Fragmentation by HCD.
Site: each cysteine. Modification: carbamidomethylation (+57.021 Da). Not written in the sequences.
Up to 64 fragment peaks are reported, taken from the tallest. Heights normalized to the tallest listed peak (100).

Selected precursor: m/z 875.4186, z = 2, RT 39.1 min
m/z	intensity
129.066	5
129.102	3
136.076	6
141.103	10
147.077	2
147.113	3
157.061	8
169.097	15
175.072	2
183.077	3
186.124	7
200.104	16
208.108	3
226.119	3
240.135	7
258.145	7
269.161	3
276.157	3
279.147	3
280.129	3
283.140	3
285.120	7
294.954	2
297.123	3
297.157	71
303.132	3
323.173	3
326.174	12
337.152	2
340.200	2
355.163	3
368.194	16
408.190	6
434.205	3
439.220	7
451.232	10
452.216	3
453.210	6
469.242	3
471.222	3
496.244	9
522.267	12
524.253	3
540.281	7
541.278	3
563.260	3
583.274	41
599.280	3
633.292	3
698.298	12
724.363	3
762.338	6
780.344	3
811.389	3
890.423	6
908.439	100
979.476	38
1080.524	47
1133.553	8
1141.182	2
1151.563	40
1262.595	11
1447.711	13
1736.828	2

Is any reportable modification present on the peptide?
The answer is no.

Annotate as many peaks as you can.
147.113  y1 +K
276.157  y2 +E
439.220  y3 +Y
496.244  y4 +G
583.274  y5 +S
698.298  y6 +D
811.389  y7 +L
908.439  y8 +P
979.476  y9 +A
1080.524  y10 +T
1151.563  y11 +A
1447.711  y14 +PAQ
724.363  y14^2+
175.072  b2 +SS
303.132  b3 +Q
471.222  b5 +PA
599.280  b6 +Q
129.102  y1-18
258.145  y2-18
890.423  y8-18
1133.553  y11-18
1262.595  y12-17
157.061  b2-18
285.120  b3-18
453.210  b5-18
147.077  a2
141.103  PA-28 internal
169.097  PA internal
200.104  AQ internal
226.119  QP internal
297.157  QPA internal
326.174  PLD internal
368.194  PAQA internal
469.242  PAQAT internal
540.281  PAQATA internal
633.292  PLDSGY internal
136.076  Imm-Y

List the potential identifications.
SSQPAQATAPLDSGYEK
Posterior probability: 0.99